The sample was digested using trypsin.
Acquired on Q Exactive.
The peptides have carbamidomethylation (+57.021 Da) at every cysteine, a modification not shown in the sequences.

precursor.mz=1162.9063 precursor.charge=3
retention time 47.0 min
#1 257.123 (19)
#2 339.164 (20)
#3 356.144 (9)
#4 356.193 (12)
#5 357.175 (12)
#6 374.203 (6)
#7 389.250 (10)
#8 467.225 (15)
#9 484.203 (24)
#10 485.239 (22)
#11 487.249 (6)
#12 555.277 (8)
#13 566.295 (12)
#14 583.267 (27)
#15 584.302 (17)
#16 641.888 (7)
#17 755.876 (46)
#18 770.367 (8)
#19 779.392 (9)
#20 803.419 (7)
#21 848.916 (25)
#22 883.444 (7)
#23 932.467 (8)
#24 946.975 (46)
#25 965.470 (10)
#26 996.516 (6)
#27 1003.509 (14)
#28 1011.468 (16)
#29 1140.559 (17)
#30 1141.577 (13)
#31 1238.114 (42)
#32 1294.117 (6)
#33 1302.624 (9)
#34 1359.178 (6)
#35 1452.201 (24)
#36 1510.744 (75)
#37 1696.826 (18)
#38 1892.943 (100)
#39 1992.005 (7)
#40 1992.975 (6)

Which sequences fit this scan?
* EVQQVGELEPEEQVPVWPSSVHAEVAEDTLR (0.99)

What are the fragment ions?
389.250 is y3 +TLR, 803.419 is y7, 932.467 is y8 +E, 1003.509 is y9 +A, 1140.559 is y10 +H, 1510.744 is y14, 755.876 is y14(2+), 1696.826 is y15 +W, 848.916 is y15(2+), 1892.943 is y17 +PV, 946.975 is y17(2+), 1992.005 is y18 +V, 996.516 is y18(2+), 1238.114 is y22(2+), 1302.624 is y23(2+) +E, 1359.178 is y24(2+) +L, 1452.201 is y26(2+) +GE, 357.175 is b3 +EVQ, 485.239 is b4 +Q, 584.302 is b5 +V, 770.367 is b7 +GE, 883.444 is b8 +L, 487.249 is y4-NH3, 1294.117 is y23-NH3(2+), 339.164 is b3-H2O, 467.225 is b4-H2O, 566.295 is b5-H2O, 257.123 is int QQ, 356.144 is int EPE, 356.193 is int VQQ, 484.203 is int PEEQ, 583.267 is int PEEQV